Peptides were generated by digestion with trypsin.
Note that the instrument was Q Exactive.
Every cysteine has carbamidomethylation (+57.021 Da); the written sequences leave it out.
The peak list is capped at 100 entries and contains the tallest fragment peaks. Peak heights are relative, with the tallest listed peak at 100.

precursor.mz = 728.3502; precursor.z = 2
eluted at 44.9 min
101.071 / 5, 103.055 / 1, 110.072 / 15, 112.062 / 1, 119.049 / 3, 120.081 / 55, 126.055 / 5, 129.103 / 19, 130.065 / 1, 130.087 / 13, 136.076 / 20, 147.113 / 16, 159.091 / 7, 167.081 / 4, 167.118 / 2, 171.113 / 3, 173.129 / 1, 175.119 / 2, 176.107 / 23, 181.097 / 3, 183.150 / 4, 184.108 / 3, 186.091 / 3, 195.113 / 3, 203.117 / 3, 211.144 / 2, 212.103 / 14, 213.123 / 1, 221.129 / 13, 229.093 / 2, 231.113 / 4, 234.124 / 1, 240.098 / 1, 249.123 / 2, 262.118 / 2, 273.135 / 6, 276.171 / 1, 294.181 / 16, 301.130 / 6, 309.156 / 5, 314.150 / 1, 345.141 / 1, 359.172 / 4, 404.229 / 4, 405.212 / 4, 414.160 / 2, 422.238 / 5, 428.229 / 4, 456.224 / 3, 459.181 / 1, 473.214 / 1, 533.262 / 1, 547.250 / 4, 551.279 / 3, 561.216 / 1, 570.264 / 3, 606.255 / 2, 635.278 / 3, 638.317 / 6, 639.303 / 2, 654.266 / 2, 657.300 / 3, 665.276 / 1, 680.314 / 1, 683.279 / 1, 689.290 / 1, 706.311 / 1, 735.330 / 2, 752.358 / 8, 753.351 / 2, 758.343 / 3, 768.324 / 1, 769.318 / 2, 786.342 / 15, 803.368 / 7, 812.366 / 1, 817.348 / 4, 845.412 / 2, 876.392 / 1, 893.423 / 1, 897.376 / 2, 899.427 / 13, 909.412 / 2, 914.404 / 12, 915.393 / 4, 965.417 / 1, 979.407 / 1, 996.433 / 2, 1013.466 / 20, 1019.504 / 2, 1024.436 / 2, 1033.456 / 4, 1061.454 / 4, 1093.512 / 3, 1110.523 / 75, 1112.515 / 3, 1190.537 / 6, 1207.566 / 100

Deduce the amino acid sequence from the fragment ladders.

The 2+ precursor at m/z 728.3502 corresponds to a neutral mass of 1454.686 Da.

y ladder from the C-terminus, baseline water + proton = 19.018:
y1 147.113: +128.095 = K
y2 294.181: +147.068 = F
y3 422.238: +128.057 = Q
y4 551.279: +129.041 = E
y5 638.317: +87.038 = S
y6 752.358: +114.041 = N
y7 899.427: +147.069 = F
y8 1013.466: +114.039 = N
y9 1110.523: +97.057 = P
y10 1207.566: +97.043 = P
Step from the final y ion to the whole peptide (MH+): 248.13 = perhaps F + T (order unknown)

Partial sequence: (248.13 Da)PPNFNSEQFK.

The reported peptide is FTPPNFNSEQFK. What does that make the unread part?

The gap of 248.13 is FT, calculated 248.116.
The whole peptide comes to 1454.683 Da, against 1454.686 measured.

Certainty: confident
Peak identities: 1207.566 is y10, 1110.523 is y9, 120.081 is imm. F, 1013.466 is y8, 129.103 is y1-H2O, 147.113 is y1, 294.181 is y2, 212.103 is internal PN, 130.087 is y1-NH3, 899.427 is y7, 221.129 is a2, 752.358 is y6, 1190.537 is y10-NH3, 638.317 is y5, 101.071 is imm. Q, 309.156 is internal PPN, 422.238 is y3, 404.229 is y3-H2O, 231.113 is b2-H2O, 359.172 is internal PNF, 405.212 is y3-NH3, 547.250 is y9-NH3²⁺, 1093.512 is y9-NH3, 184.108 is internal PN-CO, 551.279 is y4, 570.264 is internal PPNFN, 657.300 is internal PPNFNS, 195.113 is internal PP, 456.224 is internal PPNF, 167.118 is internal PP-CO, 262.118 is internal NF, 996.433 is y8-NH3, 249.123 is b2, 735.330 is y6-NH3, 276.171 is y2-H2O, 473.214 is internal PNFN, 459.181 is internal NSEQ, 689.290 is internal PNFNSE, 234.124 is internal NF-CO, 345.141 is internal SEQ